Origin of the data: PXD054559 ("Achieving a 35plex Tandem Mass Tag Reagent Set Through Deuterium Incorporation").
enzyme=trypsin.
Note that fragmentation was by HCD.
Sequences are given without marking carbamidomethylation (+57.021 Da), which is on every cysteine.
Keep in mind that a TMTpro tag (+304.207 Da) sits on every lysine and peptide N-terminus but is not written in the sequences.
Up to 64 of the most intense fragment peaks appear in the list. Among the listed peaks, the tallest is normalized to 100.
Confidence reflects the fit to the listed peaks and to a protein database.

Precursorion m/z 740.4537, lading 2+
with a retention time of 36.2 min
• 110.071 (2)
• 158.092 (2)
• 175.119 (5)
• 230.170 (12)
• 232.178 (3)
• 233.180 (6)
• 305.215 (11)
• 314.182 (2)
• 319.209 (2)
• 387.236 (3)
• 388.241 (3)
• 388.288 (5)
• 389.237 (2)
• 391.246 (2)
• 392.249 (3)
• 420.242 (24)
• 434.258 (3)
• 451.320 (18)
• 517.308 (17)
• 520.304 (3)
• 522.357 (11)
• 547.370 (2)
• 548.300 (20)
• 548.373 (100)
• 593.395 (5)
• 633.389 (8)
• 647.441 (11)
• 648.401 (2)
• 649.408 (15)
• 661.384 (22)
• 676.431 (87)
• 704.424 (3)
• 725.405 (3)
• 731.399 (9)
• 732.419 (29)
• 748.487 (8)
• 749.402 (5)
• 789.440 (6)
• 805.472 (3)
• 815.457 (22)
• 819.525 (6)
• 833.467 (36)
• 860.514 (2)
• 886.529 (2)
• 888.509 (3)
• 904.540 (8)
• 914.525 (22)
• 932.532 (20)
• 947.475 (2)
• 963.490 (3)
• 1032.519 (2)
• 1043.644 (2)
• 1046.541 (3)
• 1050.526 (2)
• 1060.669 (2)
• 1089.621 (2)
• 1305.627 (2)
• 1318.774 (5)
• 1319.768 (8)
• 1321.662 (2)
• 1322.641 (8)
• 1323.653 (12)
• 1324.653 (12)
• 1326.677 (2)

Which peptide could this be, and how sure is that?
DQLATVPK
P(correct): 99%
Other possibilities: none

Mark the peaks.
451.320 [y1] | 548.373 [y2] | 647.441 [y3] | 748.487 [y4] | 819.525 [y5] | 1060.669 [y7] | 420.242 [b1] | 548.300 [b2] | 661.384 [b3] | 732.419 [b4] | 833.467 [b5] | 932.532 [b6] | 1043.644 [y7-NH3] | 815.457 [b5-H2O] | 914.525 [b6-H2O] | 392.249 [a1] | 520.304 [a2] | 633.389 [a3] | 704.424 [a4] | 805.472 [a5] | 904.540 [a6] | 305.215 [intact tag]

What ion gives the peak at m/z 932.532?
Ion b6 is the peak at m/z 932.532: the first 6 residues (DQLATV), charge 1+.